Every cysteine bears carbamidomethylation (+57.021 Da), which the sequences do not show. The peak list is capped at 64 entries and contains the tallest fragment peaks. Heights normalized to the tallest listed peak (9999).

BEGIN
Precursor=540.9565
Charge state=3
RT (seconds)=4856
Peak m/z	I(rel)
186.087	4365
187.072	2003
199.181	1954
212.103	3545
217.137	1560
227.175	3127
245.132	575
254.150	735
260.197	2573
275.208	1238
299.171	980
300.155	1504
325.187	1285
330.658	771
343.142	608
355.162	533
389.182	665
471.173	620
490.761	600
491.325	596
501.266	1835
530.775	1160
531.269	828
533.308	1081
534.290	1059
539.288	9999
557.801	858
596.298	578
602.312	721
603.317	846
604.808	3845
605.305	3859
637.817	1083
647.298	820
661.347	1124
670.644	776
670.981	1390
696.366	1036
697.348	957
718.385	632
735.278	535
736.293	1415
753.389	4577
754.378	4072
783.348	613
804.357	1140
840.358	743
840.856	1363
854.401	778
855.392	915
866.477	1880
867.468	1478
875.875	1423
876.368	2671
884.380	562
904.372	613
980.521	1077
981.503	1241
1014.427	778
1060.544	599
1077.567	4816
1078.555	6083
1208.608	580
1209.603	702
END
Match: GQILMPNIGYGSNKK at M+1 - uncertain, 50% / GQ(+0.98)ILMPNIGYGSNKK - uncertain, 40%
The 1 Da shift has two readings: isotope or deamidation.
Protein match: Large ribosomal subunit protein eL32 (RPL32, P62910) | Location: 51-65 | Taxon: Homo sapiens | Measured neutral mass: 1619.848 Da (M+1 peak)
Peak labels, taking the likeliest candidate: b2 = 186.087, internal IL-CO = 199.181, internal PN = 212.103, internal LM-CO = 217.137, internal IL = 227.175, internal LM = 245.132, y2 = 275.208, b3 = 299.171, internal PNI = 325.187, internal MPN = 343.142, y9++ = 490.761, y10-NH3++ = 530.775, y5 = 533.308, y10++ = 539.288, y11-NH3++ = 596.298, y11++ = 604.808, y11++ 13C = 605.305, y12++ = 661.347, y6 = 696.366, y7 = 753.389, y8 = 866.477, b8 = 867.468, y9 = 980.521, y10-NH3 = 1060.544, y10 = 1077.567, y11 = 1208.608, y11 13C = 1209.603

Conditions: This one is from Homo sapiens. The sample: run type: fraction series; material: cell lysate tryptic digest; method: 2D SCX-RP UHPLC-MS/MS, long gradients; fraction: SCX 100 mM salt step. Enzyme: trypsin. Note that fragmentation was by HCD.